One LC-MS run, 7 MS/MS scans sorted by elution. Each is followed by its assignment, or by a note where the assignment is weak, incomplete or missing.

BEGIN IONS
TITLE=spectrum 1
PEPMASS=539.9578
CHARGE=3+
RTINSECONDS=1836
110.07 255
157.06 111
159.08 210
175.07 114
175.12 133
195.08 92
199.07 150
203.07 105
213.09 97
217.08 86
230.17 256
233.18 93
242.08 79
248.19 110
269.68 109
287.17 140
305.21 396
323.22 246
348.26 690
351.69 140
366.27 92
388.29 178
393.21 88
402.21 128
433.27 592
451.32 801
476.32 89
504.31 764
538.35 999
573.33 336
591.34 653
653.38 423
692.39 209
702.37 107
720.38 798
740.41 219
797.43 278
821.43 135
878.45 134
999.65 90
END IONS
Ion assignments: internal-AS (159.08) | internal-SD-CO (175.07) | internal-SE-H2O (199.07) | internal-SD (203.07) | internal-SE (217.08) | y2^2 (269.68) | tag ion (305.21) | b1 (433.27) | y1 (451.32) | a2 (476.32) | b2 (504.31) | y2 (538.35) | b3-H2O (573.33) | b3 (591.34) | y3 (653.38) | a4 (692.39) | b4-H2O (702.37) | b4 (720.38) | y4 (740.41) | y5 (797.43) | b5 (821.43) | b6 (878.45)
Assignment: [TMTpro]-QASETGSDSK[TMTpro] (99%)
Chemical formula: C54[13C]14H114N14[15N]4O26
Order not shown by the fragments: none

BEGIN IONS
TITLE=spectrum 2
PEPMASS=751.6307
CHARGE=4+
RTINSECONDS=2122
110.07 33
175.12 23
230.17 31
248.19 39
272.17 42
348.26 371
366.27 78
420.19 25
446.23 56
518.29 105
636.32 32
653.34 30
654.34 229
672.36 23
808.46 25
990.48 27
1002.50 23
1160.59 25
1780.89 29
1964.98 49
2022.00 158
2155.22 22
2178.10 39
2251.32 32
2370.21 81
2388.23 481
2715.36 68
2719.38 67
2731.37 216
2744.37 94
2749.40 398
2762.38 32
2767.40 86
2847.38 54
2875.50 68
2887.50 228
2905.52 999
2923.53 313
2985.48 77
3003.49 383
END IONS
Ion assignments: imm(H) (110.07) | y1 (175.12) | y4 (446.23) | b3-H3PO4 (518.29) | y13^2 (653.34) | y10-NH3 (990.48) | y21-H2O^2 (1002.50) | y12-NH3 (1160.59) | y18 (1780.89) | y20 (1964.98) | y21 (2022.00) | y22 (2178.10) | y24-H2O (2370.21) | y24 (2388.23) | precursor (3003.49)
Assignment: [TMTpro]-GSS[Phospho]PIRGPSGPPSHQGLGGPGHRPSSR (80%) / [TMTpro]-GS[Phospho]SPIRGPSGPPSHQGLGGPGHRPSSR (5%)
Same sequence; the site is what is uncertain.

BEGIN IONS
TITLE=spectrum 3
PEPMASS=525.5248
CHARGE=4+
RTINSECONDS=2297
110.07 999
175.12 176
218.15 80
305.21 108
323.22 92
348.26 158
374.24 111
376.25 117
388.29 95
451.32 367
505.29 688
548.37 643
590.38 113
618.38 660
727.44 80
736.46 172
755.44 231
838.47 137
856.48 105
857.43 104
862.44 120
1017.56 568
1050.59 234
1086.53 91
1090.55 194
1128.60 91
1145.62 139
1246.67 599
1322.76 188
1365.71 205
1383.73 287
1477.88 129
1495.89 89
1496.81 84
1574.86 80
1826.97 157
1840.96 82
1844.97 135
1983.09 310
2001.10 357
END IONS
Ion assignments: imm(H) (110.07) | y1 (175.12) | tag ion (305.21) | a1 (348.26) | b1 (376.25) | b2 (505.29) | a3 (590.38) | b3 (618.38) | a4 (727.44) | y3 (736.46) | b4 (755.44) | b5-H2O (838.47) | b5 (856.48) | y6-H3PO4 (1017.56) | y7-H3PO4 (1145.62) | y8-H3PO4 (1246.67) | y9-H3PO4 (1383.73) | y10-H3PO4 (1496.81)
Assignment: [TMTpro]-AEIHTQPS[Phospho]DK[TMTpro]ER (99%)
Chemical formula: C74[13C]14H146N21[15N]4O31P
Order not shown by the fragments: Q6-D9, K10-E11

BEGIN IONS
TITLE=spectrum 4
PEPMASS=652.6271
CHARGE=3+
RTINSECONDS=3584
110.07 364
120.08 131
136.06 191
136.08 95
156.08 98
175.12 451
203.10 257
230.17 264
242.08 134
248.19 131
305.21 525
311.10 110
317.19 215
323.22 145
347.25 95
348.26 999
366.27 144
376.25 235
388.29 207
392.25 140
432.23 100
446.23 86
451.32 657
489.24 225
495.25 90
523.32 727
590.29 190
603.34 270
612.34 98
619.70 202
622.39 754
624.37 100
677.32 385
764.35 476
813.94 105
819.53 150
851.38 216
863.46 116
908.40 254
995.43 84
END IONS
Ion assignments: imm(F) (120.08) | y1 (175.12) | tag ion (305.21) | y3 (317.19) | a1 (348.26) | b1 (376.25) | y5 (489.24) | b2 (523.32) | y6 (590.29) | b3 (622.39) | y7 (677.32) | y8 (764.35) | y9 (851.38) | b6-H3PO4 (863.46) | y10 (908.40) | y11 (995.43)
Assignment: [TMTpro]-AFVGS[Phospho]DSGSSSTGDAAR (98%)
Chemical formula: C70[13C]7H124N21[15N]2O34P
Order not shown by the fragments: G4-D6, G13-D14

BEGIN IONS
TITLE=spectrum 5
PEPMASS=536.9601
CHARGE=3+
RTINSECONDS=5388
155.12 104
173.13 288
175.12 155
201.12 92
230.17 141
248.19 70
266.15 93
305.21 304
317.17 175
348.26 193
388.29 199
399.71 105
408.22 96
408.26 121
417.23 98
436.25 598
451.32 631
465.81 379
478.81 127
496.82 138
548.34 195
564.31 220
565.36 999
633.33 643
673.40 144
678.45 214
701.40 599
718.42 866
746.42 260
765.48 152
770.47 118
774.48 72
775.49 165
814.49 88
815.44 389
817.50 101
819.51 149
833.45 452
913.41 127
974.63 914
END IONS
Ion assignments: internal-LS-CO (173.13) | internal-LS (201.12) | tag ion (305.21) | a1 (408.26) | b1 (436.25) | y1 (451.32) | y2-NH3 (548.34) | b2 (564.31) | y2 (565.36) | b3-H3PO4 (633.33) | y3 (678.45) | b4-H3PO4 (746.42) | y4 (765.48) | b5-H3PO4 (833.45) | b5-H2O (913.41)
Assignment: [TMTpro]-MQS[Phospho]LSLNK[TMTpro] (99%)
Chemical formula: C54[13C]14H120N13[15N]4O22PS
Order not shown by the fragments: S3-L4

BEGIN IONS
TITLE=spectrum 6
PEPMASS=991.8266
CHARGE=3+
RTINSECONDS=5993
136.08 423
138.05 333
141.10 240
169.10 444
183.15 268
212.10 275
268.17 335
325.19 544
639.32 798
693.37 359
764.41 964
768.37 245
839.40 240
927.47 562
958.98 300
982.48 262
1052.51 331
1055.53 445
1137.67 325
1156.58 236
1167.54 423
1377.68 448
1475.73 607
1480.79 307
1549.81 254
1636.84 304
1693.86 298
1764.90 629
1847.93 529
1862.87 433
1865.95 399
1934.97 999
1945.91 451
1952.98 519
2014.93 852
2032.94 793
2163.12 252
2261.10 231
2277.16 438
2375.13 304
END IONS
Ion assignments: internal-PAV (268.17) | internal-PIN (325.19) | b5 (1137.67) | b9 (1480.79) | b10-H3PO4 (1549.81) | b11-H3PO4 (1636.84) | b12-H3PO4 (1693.86) | b13-H3PO4 (1764.90) | b13 (1862.87) | b14-H3PO4 (1865.95) | b14-H2O (1945.91) | b15-H3PO4 (1952.98) | b15-H2O (2032.94) | b17-H3PO4 (2163.12) | b17 (2261.10) | b18-H3PO4 (2277.16) | b18 (2375.13)
Assignment: [TMTpro]-EK[TMTpro]EAAGGNDS[Phospho]SGATSPINPAVALE (40%) / [TMTpro]-EK[TMTpro]EAAGGNDSS[Phospho]GATSPINPAVALE (30%) / [TMTpro]-EK[TMTpro]EAAGGNDSSGATS[Phospho]PINPAVALE (15%)
Same sequence; the site is what is uncertain.

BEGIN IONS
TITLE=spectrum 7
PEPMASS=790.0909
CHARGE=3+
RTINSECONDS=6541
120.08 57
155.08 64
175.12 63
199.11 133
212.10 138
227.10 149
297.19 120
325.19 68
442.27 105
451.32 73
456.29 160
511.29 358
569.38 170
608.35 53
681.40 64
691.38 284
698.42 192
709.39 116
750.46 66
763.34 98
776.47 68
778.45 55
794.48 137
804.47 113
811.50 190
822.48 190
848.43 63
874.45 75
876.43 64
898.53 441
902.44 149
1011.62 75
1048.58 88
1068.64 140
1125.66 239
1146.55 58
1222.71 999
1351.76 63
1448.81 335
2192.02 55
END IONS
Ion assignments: internal-PG (155.08) | y1 (175.12) | internal-PT (199.11) | internal-PGG (212.10) | internal-PE (227.10) | internal-PGGL (325.19) | b1 (442.27) | y4 (456.29) | b2-H3PO4 (511.29) | y5 (569.38) | b3-H3PO4 (608.35) | y6 (698.42) | b4-H3PO4 (709.39) | y7-NH3 (794.48) | y7 (811.50) | b5-H3PO4 (822.48) | y8 (898.53) | b5-H2O (902.44) | y9 (1011.62) | b7-H3PO4 (1048.58) | y10 (1068.64) | y11 (1125.66) | b7 (1146.55) | y12 (1222.71) | y13 (1351.76) | y14 (1448.81)
Assignment: [TMTpro]-HS[Phospho]PTLPEPGGLSLELPLAR (98%)
Chemical formula: C97[13C]7H172N25[15N]2O33P
Order not shown by the fragments: S2-L5, P16-A18

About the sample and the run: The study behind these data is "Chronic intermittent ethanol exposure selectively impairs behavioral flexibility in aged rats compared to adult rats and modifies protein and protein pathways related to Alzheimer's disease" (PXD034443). Species sampled: Rattus norvegicus. Sample conditions: material: hippocampus; time: aged (70 weeks old at start); extract: phosphopeptide enrichment; tmt mix: ethanol gavage and water gavage rats; fraction: 5. The peptides come from proteins digested with trypsin. These spectra were measured on Q Exactive HF.